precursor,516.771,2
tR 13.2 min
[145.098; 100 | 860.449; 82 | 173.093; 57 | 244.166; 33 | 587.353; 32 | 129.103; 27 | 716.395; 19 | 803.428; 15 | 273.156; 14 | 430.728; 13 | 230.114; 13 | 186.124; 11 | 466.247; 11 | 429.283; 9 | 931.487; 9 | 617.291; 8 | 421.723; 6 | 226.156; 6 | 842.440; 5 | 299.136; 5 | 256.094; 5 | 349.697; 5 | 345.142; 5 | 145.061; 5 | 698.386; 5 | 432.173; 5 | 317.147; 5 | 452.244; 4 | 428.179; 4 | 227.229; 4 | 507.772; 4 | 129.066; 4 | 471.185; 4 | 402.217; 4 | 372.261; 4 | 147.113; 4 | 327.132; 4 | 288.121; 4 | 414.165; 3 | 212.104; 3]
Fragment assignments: 147.113 y1, 244.166 y2, 372.261 y3, 429.283 y4, 587.353 y6, 716.395 y7, 803.428 y8, 402.217 y8++, 860.449 y9, 430.728 y9++, 931.487 y10, 466.247 y10++, 173.093 b2, 230.114 b3, 317.147 b4, 129.103 y1-H2O, 226.156 y2-H2O, 698.386 y7-H2O, 349.697 y7-H2O++, 842.440 y9-H2O, 421.723 y9-H2O++, 212.104 b3-H2O, 299.136 b4-H2O, 428.179 b5-H2O, 145.098 a2, 129.066 int AG, 145.061 int GS, 186.124 int GK, 273.156 int SGK, 288.121 int SEA, 345.142 int AGSE
Plausible peptides:
- TAGSEASGKPK: 99%
Modifications: none; Calculated mass: 1031.5247 Da; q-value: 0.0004; Protein: NADH dehydrogenase [ubiquinone] 1 alpha subcomplex subunit 7 (ndufa7, Q6DGM9); Protein positions: 77-87; Protein's organism: Danio rerio; Measured neutral mass: 1031.527 Da; Cleavage: one end was not made by the enzyme; Residues whose order the peaks leave open: A6-S7

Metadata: Sample source (organism): Danio rerio. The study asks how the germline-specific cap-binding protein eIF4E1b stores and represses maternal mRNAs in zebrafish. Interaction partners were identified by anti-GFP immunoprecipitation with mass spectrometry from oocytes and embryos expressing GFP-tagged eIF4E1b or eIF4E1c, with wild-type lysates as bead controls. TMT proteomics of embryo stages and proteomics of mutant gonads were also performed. Proteolysis: trypsin. Precursor fragmentation: HCD.